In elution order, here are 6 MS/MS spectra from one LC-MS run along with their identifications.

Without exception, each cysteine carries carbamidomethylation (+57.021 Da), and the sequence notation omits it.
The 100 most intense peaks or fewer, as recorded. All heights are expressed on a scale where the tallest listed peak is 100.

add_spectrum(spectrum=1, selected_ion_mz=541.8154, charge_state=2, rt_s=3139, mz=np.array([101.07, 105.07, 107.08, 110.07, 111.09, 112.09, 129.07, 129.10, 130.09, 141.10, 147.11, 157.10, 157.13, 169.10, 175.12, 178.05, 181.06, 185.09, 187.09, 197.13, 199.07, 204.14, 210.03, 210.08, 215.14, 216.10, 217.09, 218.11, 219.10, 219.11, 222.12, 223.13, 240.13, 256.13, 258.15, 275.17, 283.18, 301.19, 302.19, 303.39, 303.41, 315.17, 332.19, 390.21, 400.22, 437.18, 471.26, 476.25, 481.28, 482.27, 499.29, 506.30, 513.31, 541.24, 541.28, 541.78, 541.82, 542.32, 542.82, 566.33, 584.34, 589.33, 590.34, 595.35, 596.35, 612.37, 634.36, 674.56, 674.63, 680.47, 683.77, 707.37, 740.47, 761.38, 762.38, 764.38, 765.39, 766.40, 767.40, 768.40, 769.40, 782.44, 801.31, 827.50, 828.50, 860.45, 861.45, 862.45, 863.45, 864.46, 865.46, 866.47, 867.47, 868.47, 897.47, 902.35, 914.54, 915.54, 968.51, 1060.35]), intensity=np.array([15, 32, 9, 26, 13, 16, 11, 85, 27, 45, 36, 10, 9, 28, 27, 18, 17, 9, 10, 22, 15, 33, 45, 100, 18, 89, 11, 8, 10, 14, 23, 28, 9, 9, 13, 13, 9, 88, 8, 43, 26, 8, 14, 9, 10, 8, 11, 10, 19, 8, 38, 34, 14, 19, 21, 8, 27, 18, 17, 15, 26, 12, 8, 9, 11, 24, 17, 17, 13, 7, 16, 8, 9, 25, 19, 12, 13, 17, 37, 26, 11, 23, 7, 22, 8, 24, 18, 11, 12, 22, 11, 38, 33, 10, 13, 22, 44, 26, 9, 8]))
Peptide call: APSSKLPTPGK
How sure: very strong, 99%
Chemical formula: C48H83N13O15
Bond coverage: 9 of 10
Species: Drosophila melanogaster
Ions assigned:
y3	301.19
y1-H2O	129.10
a2	141.10
y9	914.54
y5	499.29
y1	147.11
y10++	506.30
y2	204.14
b2	169.10
y1-NH3	130.09
b6	584.34
y9 M+1	915.54
y6	612.37
b8	782.44
y8	827.50
y5-H2O	481.28
b6-H2O	566.33
b7-H2O++	332.19
int PSSKL	513.31
b5	471.26
int PSSK	400.22
b3	256.13
y3-H2O	283.18
y6-NH3	595.35
y7	740.47
y3 M+1	302.19
y5-NH3	482.27
y8 M+1	828.50

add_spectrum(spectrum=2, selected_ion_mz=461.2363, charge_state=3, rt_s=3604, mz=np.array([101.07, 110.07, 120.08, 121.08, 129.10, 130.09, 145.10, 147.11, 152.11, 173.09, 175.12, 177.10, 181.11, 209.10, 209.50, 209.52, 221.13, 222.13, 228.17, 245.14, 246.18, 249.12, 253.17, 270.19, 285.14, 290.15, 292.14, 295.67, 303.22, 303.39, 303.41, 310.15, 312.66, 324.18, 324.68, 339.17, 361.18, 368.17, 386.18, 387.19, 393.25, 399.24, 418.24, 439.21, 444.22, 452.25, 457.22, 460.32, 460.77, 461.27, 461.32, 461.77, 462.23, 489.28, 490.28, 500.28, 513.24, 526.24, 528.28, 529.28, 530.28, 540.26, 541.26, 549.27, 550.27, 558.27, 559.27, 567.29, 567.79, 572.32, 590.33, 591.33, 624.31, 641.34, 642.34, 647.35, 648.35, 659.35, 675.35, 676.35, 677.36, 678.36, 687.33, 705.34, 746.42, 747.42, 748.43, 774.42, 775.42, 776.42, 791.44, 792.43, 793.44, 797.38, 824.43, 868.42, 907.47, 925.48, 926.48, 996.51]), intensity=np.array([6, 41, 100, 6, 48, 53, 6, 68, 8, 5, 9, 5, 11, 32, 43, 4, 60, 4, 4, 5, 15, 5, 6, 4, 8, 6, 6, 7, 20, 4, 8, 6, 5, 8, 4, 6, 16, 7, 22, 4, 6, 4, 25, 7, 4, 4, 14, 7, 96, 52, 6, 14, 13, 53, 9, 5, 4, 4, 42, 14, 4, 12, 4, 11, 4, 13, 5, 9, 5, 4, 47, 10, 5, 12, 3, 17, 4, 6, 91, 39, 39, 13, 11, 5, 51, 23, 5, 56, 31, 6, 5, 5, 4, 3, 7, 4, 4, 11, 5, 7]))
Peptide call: TFHATFSTADRK
How sure: very strong, 99%
Chemical formula: C61H92N18O19
Bond coverage: 10 of 11
Species: Drosophila melanogaster
Ions assigned:
F immonium	120.08
y1	147.11
a2	221.13
y4	489.28
y1-NH3	130.09
y1-H2O	129.10
y5	590.33
H immonium	110.07
y6	677.36
int HA	209.10
y3	418.24
b3	386.18
y2	303.22
b4	457.22
b5	558.27
y6 M+1	678.36
b5-H2O	540.26
y8	925.48
b6-H2O	687.33
int HA-CO	181.11
y5 M+1	591.33
y4 M+1	490.28
y10++	567.29
y2++	152.11
int FH	285.14
y9	996.51
y5++	295.67
b4-H2O	439.21
y7	824.43
b3-H2O	368.17
int HAT	310.15
y6-H2O	659.35
F immonium M+1	121.08
int AT-CO	145.10
int HAT-H2O	292.14
b6	705.34
y8 M+1	926.48
b5 M+1	559.27
y4++	245.14
int AT	173.09
y10++ M+1	567.79
b2	249.12
a2 M+1	222.13
y8-H2O	907.47
b5-H2O M+1	541.26
int TADR	444.22
b3 M+1	387.19
y5-H2O	572.32

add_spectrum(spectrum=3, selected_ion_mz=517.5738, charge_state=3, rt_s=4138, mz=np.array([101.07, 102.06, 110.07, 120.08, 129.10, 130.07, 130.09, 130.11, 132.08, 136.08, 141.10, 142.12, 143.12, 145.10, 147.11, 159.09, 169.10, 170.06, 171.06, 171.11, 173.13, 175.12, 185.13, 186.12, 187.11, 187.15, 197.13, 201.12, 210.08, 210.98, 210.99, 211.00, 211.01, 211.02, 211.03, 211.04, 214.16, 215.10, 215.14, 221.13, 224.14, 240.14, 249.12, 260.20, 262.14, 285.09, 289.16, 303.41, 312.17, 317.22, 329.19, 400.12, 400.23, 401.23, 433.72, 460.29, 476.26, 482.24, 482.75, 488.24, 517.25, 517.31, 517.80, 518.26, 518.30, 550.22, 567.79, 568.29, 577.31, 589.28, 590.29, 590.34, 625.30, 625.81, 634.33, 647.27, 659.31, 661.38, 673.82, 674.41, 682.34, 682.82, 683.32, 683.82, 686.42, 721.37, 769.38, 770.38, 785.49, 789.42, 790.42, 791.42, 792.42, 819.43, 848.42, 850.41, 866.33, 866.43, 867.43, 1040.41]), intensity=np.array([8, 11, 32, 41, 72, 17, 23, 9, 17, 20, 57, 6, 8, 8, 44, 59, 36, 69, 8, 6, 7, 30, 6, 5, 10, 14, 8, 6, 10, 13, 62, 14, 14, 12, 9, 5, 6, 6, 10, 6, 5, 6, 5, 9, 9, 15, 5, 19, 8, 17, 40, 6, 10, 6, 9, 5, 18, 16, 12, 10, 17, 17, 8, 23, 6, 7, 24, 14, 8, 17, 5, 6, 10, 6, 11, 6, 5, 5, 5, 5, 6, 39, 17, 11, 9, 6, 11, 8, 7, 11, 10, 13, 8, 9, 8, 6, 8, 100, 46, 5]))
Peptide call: WDDQRESGTFPGR
How sure: very strong, 99%
Chemical formula: C66H95N21O23
Bond coverage: 10 of 12
Ions assigned:
W immonium	159.09
F immonium	120.08
y3	329.19
y12++	682.82
y1	175.12
y10++	567.79
y4	476.26
y12++ M+1	683.32
y10++ M+1	568.29
y12++ M+2	683.82
E immonium	102.06
y6	634.33
y11++	625.30
y3-NH3	312.17
Q immonium	101.07
y5	577.31
y7	721.37
y11++ M+1	625.81
y8	850.41
y5++	289.16
y12-H2O++	673.82

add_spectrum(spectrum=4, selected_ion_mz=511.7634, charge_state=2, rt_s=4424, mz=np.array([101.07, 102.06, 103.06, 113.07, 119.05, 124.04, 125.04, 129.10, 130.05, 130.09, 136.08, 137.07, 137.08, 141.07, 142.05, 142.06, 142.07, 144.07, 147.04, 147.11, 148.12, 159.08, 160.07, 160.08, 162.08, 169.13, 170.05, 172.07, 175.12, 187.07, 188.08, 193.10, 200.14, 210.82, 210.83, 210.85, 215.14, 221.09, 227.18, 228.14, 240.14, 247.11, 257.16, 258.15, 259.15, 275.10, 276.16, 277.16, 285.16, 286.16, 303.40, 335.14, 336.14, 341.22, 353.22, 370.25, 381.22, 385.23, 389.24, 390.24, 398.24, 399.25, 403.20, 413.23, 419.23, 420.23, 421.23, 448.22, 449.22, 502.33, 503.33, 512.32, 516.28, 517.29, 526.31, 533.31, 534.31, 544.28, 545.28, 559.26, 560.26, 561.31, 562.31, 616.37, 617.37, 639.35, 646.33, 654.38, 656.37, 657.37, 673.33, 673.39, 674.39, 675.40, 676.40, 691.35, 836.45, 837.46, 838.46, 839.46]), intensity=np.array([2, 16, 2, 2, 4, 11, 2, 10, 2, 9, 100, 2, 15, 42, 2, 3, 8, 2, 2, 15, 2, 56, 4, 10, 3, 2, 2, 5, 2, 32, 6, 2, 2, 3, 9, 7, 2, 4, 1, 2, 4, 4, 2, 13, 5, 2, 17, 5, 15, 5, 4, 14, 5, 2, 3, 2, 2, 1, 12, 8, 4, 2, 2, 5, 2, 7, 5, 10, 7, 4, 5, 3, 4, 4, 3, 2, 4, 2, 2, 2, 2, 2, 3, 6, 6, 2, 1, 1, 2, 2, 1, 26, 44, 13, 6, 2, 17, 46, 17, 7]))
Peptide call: GEYGNLIEK
How sure: very strong, 99%
Chemical formula: C45H71N11O16
Bond coverage: 7 of 8
Species: Drosophila melanogaster
Ions assigned:
Y immonium	136.08
a2	159.08
b2	187.07
y6	673.39
y7	836.45
y2	276.16
E immonium	102.06
Y immonium M+1	137.08
y1	147.11
int GNL	285.16
int YGN	335.14
y2-H2O	258.15
y3	389.24
y1-H2O	129.10
a2 M+1	160.08
int YGNL	448.22
y1-NH3	130.09
y5	616.37
b2 M+1	188.08
int YGN M+1	336.14
int GN	172.07
y2 M+1	277.16
y2-H2O M+1	259.15
int GNL M+1	286.16
y4	502.33
int YG	221.09
int GNLI	398.24
int NL	228.14
int NL-CO	200.14
int NLI	341.22
y1 M+1	148.12
int YG-CO	193.10
E immonium M+1	103.06
int LI	227.18

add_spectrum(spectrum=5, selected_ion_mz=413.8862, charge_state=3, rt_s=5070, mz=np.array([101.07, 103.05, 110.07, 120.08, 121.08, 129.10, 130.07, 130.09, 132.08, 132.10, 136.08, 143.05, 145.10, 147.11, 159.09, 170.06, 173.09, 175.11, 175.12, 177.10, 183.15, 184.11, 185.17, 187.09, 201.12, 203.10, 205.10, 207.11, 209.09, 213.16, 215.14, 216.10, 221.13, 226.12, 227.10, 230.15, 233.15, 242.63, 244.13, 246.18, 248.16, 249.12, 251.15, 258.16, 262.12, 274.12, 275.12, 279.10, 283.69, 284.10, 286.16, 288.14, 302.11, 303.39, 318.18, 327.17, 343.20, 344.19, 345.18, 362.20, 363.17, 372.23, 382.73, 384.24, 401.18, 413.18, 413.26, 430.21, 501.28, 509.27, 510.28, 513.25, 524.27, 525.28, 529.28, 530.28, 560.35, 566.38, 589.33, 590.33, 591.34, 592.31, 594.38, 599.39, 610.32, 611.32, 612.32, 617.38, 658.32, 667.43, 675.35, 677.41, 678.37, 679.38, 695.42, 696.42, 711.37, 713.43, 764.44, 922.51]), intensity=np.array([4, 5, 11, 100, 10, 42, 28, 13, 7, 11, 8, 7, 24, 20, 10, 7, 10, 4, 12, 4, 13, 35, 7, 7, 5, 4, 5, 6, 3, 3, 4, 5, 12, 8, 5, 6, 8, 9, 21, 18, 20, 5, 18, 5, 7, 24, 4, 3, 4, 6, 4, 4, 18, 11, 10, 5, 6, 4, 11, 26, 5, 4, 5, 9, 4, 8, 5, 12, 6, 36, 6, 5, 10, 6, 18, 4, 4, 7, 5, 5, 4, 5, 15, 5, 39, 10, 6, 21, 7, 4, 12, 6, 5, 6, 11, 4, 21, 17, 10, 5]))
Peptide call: KDWVTTFNTK
How sure: very strong, 99%
Chemical formula: C57H86N14O17
Bond coverage: 8 of 9
Ions assigned:
F immonium	120.08
y1-H2O	129.10
y5	610.32
y4	509.27
y3	362.20
b2	244.13
y6	711.37
y1	147.11
y2	248.16
b4	529.28
y1-NH3	130.09
b3	430.21
y3-NH3	345.18
F immonium M+1	121.08
W immonium	159.09
y5 M+1	611.32
y3-NH3++	173.09
b2-H2O	226.12
a4	501.28
y2-H2O	230.15
b5-H2O	612.32
y4 M+1	510.28
int TFN	363.17
b2-NH3	227.10
y5-H2O	592.31
b4 M+1	530.28
y3-H2O	344.19
int DWV	401.18

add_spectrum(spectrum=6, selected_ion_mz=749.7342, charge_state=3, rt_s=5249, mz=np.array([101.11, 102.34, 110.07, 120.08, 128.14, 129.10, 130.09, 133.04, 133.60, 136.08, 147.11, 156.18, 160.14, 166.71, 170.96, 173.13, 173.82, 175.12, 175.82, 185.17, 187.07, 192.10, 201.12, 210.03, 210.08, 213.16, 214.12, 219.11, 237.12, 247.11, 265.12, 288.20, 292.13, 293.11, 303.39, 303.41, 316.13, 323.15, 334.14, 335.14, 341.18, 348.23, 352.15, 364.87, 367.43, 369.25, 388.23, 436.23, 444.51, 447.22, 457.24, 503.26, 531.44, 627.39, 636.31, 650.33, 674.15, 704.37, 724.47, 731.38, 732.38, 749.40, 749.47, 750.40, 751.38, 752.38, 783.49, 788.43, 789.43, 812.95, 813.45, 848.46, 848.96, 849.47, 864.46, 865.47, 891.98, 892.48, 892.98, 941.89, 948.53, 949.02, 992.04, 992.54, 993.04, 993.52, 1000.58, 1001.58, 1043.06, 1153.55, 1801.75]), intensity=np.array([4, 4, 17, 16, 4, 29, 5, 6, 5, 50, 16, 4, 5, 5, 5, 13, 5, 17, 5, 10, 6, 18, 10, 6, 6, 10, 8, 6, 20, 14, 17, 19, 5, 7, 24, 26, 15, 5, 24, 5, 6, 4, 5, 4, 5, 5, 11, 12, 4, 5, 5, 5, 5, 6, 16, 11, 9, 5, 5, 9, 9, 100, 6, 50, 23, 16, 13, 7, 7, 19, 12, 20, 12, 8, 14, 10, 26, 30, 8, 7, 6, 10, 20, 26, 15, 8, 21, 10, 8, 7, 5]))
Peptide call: YTSLSAGGENLAGKDRPLEIR
How sure: strong, 90%
Chemical formula: C96H159N29O33
Bond coverage: 9 of 20
Species: Drosophila melanogaster
Ions assigned:
Y immonium	136.08
y17++ M+1	892.48
y19++ M+1	992.54
y17++	891.98
b3-H2O	334.14
y19++	992.04
y16++	848.46
a2	237.12
y2	288.20
y15++	812.95
y1	175.12
b2	265.12
y19++ M+2	993.04
b2-H2O	247.11
y6	783.49
y15++ M+1	813.45
y16++ M+1	848.96
y18++ M+1	949.02
y17++ M+2	892.98
y16++ M+2	849.47
y18++	948.53
y5	627.39
b3-H2O M+1	335.14
b4-H2O	447.22
b3	352.15
K immonium	101.11

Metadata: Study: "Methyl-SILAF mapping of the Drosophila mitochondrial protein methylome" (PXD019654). This sample is of Drosophila melanogaster origin. The study maps mitochondrial protein methylation in Drosophila larvae using stable isotope labelling of amino acids in flies (methyl-SILAF) on holidic food. These runs appear to test whether folate species contribute methyl groups to proteins: larvae were fed heavy-labelled serine and total lysates were compared with a background run. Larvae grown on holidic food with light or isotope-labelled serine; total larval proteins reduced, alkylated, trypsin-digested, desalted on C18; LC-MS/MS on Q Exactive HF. The proteins had been digested by trypsin. The spectra were recorded with HCD fragmentation.